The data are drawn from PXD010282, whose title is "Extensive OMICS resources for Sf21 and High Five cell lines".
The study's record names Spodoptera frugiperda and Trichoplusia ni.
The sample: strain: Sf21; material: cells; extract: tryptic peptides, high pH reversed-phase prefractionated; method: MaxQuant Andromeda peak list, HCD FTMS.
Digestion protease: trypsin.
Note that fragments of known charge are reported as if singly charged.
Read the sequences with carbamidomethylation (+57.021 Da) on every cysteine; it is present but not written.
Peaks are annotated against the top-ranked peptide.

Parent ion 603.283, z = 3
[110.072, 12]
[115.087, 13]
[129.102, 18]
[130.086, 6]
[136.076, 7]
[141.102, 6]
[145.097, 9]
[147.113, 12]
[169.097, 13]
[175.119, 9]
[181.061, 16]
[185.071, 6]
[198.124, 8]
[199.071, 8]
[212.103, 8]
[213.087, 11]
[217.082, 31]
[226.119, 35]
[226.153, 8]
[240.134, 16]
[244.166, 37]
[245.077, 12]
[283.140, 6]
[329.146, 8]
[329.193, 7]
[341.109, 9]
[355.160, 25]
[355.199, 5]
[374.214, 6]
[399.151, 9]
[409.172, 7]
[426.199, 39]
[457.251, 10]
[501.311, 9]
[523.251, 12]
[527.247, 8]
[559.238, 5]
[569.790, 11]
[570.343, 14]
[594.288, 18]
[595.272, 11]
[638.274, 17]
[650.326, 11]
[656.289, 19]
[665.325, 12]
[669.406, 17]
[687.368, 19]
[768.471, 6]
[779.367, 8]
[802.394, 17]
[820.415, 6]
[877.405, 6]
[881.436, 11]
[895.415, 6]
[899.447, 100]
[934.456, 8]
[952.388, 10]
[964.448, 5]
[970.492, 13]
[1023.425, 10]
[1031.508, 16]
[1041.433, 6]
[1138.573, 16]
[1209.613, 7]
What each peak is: 899.447 y8 | 426.199 int(PQEA) | 244.166 y2 | 217.082 a2 | 355.160 int(EPQ) | 687.368 y6 | 656.289 int(PDADKE) | 129.102 y1-H2O | 594.288 int(PQEAPA) | 802.394 y7 | 1138.573 y11 | 240.134 int(APA) | 970.492 y9 | 147.113 y1 | 523.251 int(PQEAP) | 245.077 b2 | 881.436 y8-H2O | 569.790 y11^2+ | 399.151 int(PDAD) | 527.247 int(PDADK) | 226.153 y2-H2O | 329.146 int(QEA) | 1209.613 y12 | 130.086 y1-NH3 | 355.199 y3-H2O
Proposed peptide: DEPQEAPAAPDADKEPK (confidence 0.99)
Chemical formula: C76H118N20O31 | Monoisotopic mass: 1806.8272 Da | Observed mass: 1806.827 Da | Residues whose order the peaks leave open: D1-E2, P3-E5, P7-A8, A12-E15